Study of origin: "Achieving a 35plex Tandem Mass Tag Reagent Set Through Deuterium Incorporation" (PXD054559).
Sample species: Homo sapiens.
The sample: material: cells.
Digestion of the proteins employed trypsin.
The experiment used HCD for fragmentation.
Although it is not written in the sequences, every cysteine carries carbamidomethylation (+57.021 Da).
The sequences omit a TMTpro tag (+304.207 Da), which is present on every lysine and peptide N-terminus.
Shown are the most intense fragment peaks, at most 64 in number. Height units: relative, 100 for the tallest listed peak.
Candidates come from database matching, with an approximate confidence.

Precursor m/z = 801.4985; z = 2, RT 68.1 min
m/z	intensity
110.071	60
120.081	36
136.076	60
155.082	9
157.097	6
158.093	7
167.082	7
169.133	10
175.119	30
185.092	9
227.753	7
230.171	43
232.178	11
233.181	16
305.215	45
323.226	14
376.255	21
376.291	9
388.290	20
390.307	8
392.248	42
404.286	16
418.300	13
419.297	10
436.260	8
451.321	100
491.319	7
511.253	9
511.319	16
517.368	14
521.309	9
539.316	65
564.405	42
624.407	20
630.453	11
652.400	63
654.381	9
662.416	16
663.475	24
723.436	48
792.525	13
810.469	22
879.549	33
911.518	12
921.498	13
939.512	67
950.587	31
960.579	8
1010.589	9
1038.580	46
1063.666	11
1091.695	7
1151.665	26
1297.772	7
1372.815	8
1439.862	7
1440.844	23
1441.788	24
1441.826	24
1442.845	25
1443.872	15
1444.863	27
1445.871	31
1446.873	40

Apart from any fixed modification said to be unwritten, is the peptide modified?
No.

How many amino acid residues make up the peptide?
A total of 9 residues.

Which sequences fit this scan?
1. SFIASEVLK (0.90)

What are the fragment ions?
y1+: 451.321
y2+: 564.405
y3+: 663.475
y5+: 879.549
y6+: 950.587
y7+: 1063.666
b1+: 392.248
b2+: 539.316
b3+: 652.400
b4+: 723.436
b5+: 810.469
b6+: 939.512
b7+: 1038.580
b8+: 1151.665
b2-H2O+: 521.309
b6-H2O+: 921.498
a2+: 511.319
a3+: 624.407
a6+: 911.518
a7+: 1010.589
Imm-F: 120.081
intact tag: 305.215